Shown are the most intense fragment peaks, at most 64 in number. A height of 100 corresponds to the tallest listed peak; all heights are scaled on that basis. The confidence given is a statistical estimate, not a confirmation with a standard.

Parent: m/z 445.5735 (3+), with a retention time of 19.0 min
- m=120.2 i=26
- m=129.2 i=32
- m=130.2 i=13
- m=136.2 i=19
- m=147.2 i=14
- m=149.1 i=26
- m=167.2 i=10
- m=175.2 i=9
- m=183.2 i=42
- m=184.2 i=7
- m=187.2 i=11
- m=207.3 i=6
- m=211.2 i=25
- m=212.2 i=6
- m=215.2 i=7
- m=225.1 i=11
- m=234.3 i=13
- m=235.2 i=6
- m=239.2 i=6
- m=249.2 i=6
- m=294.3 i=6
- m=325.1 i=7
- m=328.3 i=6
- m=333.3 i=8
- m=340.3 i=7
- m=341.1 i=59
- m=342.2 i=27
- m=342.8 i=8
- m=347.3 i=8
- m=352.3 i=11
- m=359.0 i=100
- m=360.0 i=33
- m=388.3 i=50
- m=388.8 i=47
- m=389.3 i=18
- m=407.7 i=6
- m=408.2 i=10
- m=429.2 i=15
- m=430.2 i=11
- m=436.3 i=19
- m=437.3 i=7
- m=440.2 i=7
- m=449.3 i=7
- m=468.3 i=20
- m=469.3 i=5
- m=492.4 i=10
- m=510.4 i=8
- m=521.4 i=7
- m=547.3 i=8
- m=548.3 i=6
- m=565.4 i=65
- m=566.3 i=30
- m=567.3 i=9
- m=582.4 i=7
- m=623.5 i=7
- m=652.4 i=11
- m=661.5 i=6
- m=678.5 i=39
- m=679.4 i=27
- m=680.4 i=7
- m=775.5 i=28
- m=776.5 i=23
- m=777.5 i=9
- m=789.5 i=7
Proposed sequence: HTIPPHMINFK
Confidence in the match: 0.99
Alternative assignments: nothing close
Mods: none
Mass error: +1.6 ppm
Bond coverage: 9 of 10
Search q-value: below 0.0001
Source protein: S-methyl-5'-thioadenosine phosphorylase (mtnP, A9A3N5)
Position in protein: 60-70
Measured neutral mass: 1333.699 Da
Order not fixed by the main ion series: H1-T2
Annotated peaks: 147.2 (y_1), 294.3 (y_2), 408.2 (y_3), 652.4 (y_5), 789.5 (y_6), 492.4 (y_8 2+), 239.2 (b_2), 352.3 (b_3), 449.3 (b_4), 225.1 (b_4 2+), 407.7 (b_7 2+), 129.2 (y_1-H2O), 211.2 (a_2), 120.2 (immonium F)

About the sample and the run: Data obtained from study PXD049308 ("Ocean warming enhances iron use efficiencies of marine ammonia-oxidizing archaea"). Species sampled: Nitrosopumilus maritimus SCM1. Sample conditions: strain: SCM1; material: whole cells; medium: trace metal clean medium with 1 mM ammonia. enzyme=trypsin. MS used: Orbitrap Fusion. The fragment scans are low resolution (about ±0.5 m/z).